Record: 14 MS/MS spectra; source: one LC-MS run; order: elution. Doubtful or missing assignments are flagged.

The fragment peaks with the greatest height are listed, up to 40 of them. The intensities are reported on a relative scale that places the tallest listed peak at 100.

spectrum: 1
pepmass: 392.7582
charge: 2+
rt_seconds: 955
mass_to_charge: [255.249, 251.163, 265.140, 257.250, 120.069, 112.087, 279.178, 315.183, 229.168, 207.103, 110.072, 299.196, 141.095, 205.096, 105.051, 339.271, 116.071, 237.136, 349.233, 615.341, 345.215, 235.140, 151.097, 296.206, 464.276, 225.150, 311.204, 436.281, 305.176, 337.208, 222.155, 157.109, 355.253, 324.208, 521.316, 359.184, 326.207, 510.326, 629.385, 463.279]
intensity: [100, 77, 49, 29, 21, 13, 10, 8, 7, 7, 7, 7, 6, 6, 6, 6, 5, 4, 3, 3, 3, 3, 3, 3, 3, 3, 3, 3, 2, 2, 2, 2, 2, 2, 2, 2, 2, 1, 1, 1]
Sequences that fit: unidentified

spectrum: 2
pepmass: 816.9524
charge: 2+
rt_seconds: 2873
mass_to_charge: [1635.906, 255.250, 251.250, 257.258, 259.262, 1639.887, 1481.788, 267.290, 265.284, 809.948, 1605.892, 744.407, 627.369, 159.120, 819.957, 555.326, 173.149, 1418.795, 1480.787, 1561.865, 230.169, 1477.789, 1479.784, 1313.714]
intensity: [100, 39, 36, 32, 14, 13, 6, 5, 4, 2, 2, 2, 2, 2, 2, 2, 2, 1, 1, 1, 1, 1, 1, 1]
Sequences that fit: unassigned

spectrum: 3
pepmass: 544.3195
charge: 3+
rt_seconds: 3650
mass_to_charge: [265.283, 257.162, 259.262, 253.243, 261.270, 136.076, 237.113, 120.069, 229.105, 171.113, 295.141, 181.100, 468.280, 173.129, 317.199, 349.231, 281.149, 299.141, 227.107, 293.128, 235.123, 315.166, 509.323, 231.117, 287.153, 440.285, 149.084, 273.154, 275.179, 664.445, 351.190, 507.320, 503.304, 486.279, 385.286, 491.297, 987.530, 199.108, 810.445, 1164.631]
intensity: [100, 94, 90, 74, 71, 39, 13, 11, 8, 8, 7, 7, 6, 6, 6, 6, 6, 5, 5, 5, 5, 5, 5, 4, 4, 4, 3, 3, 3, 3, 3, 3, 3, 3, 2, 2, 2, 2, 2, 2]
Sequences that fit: no peptide assigned

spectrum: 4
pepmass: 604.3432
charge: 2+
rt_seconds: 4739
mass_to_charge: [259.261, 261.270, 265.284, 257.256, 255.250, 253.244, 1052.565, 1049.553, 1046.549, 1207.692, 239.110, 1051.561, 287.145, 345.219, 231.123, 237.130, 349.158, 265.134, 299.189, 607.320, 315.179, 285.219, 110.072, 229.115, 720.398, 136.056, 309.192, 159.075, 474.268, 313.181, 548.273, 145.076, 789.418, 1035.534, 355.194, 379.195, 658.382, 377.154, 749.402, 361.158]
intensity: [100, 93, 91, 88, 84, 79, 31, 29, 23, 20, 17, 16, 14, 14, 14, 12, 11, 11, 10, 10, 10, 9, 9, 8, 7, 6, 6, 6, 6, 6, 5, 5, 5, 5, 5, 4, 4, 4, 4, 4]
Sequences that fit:
1. [TMTpro]-NMGLIAER | 75%
Annotated peaks:
  607.32 b3
  658.38 y6
  720.40 b4
  789.42 y7

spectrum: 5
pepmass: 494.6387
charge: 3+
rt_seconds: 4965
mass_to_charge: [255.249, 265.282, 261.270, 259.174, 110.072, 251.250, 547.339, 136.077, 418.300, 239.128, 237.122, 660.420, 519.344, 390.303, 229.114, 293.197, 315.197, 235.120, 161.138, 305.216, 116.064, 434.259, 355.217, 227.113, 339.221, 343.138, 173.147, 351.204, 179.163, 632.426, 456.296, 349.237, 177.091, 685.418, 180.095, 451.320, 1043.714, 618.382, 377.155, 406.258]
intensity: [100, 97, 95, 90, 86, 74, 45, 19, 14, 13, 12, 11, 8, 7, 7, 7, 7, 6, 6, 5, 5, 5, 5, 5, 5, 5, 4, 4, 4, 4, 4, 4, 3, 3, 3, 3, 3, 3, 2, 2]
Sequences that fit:
1. [TMTpro]-IEIHYAK[TMTpro] | 40%
Annotated peaks:
  110.07 imm H
  136.08 imm Y
  305.22 cleaved tag
  390.30 a1
  418.30 b1
  451.32 y1
  519.34 a2
  547.34 b2
  632.43 a3
  660.42 b3
  685.42 y3

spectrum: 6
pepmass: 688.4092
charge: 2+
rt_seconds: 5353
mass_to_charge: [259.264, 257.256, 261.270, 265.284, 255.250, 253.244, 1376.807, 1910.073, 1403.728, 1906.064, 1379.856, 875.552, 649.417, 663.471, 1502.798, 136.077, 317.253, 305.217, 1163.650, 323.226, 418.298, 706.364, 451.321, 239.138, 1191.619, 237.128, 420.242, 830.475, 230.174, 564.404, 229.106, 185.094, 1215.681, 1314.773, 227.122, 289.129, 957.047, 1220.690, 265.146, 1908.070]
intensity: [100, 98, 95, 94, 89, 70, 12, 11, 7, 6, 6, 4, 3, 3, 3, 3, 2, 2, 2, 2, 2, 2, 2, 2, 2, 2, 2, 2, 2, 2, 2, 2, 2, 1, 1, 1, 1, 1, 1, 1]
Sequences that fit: unknown

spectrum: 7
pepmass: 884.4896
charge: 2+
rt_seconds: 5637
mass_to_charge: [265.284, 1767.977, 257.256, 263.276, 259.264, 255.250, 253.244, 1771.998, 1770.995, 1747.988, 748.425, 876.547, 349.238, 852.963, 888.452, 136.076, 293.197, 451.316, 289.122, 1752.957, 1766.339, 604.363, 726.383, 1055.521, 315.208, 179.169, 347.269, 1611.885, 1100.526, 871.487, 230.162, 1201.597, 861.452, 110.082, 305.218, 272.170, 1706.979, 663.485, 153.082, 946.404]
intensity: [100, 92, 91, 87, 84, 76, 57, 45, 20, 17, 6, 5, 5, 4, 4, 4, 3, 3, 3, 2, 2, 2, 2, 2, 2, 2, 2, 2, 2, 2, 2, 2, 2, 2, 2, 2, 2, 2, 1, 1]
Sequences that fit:
1. [TMTpro]-LGEGSYGSVYK[TMTpro] | 40%
Annotated peaks:
  136.08 imm Y
  451.32 y1
  604.36 b3
  748.43 b5
  1055.52 b8
  1767.98 p

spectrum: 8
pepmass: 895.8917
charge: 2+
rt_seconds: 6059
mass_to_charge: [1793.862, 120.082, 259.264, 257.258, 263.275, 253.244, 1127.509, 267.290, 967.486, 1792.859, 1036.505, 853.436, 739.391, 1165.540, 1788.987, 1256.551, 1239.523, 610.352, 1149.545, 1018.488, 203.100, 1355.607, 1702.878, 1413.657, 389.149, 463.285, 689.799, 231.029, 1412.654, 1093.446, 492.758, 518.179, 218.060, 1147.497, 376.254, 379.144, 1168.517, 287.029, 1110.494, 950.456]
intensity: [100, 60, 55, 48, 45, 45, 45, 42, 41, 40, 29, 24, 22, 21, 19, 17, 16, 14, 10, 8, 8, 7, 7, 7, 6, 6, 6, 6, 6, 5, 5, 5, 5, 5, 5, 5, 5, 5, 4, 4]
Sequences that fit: no peptide assigned

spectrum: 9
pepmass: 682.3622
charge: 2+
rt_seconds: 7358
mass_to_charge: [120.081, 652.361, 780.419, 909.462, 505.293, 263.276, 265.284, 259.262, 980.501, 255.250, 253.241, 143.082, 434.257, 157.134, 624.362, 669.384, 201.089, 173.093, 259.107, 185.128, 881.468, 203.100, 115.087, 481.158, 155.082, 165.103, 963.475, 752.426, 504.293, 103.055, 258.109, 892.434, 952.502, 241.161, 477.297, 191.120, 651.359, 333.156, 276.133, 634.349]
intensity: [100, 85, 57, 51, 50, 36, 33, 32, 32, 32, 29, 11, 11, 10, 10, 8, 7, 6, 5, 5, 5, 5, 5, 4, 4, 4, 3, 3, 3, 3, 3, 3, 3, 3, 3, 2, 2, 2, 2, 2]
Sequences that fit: unidentified

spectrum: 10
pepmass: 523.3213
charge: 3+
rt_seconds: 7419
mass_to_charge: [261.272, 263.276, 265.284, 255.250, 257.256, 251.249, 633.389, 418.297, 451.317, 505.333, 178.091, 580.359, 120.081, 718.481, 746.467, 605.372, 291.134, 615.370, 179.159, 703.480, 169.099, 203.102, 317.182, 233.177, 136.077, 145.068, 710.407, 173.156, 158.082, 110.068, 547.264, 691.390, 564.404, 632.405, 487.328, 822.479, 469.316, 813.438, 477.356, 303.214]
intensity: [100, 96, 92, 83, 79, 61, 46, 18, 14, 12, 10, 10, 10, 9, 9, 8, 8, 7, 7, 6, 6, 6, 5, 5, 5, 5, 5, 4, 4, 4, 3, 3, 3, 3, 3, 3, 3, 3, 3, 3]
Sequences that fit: not identified

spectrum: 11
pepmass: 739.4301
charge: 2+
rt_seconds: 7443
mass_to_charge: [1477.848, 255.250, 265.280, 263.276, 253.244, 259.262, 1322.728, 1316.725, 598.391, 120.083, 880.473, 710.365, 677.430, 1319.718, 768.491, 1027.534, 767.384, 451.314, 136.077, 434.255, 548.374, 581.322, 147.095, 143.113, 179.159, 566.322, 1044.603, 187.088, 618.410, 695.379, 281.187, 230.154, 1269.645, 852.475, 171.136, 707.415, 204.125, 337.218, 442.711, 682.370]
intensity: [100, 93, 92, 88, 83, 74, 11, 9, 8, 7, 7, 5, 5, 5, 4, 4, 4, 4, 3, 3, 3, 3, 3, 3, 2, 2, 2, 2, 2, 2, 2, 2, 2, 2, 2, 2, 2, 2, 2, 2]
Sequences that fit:
1. [TMTpro]-ETTMIFK[TMTpro] | 40%
Annotated peaks:
  120.08 imm F
  434.26 b1
  451.31 y1
  598.39 y2
  767.38 b4
  852.48 a5
  880.47 b5
  1027.53 b6
  1044.60 y6
  1477.85 p

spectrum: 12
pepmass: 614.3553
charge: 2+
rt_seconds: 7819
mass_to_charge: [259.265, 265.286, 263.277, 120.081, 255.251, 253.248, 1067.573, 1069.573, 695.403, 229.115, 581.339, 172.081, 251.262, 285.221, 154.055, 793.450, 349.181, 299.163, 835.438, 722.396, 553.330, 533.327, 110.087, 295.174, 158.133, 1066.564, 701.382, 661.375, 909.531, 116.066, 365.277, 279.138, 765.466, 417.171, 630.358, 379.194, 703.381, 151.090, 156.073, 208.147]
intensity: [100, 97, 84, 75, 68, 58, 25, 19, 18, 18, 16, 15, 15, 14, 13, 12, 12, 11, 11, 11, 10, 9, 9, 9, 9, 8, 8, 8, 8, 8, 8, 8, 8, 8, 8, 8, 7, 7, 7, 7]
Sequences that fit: not identified

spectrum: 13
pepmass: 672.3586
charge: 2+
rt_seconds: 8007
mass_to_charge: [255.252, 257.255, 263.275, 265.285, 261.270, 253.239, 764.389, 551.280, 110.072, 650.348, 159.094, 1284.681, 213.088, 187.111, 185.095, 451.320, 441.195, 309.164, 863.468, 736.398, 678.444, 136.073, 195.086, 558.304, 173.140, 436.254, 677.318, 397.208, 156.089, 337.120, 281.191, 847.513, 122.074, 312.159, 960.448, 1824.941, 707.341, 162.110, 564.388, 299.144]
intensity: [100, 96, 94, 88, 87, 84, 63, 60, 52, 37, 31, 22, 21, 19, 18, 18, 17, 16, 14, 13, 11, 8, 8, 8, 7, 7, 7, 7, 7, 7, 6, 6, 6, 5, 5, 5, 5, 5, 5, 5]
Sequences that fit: unassigned

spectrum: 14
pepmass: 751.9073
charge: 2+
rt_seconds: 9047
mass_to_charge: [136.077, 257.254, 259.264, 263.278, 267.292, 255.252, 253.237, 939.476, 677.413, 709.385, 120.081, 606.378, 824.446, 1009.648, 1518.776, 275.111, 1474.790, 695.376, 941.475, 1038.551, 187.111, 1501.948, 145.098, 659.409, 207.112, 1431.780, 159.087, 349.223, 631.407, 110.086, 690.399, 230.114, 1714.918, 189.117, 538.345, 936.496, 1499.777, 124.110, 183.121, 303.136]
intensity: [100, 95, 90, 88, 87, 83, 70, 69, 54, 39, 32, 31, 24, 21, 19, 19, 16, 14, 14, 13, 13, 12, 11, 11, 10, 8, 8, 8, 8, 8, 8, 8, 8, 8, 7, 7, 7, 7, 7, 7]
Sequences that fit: unidentified

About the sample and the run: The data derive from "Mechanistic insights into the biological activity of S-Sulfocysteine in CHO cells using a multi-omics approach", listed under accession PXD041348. The sample derives from Cricetulus griseus. Conditions of this sample: run type: fraction series; strain: CHO-K1 GS; material: cells; extract: tryptic peptides, high pH reversed-phase fraction; fraction: fraction 3. The proteins underwent trypsin digestion. Mass spectrometer: timsTOF Pro.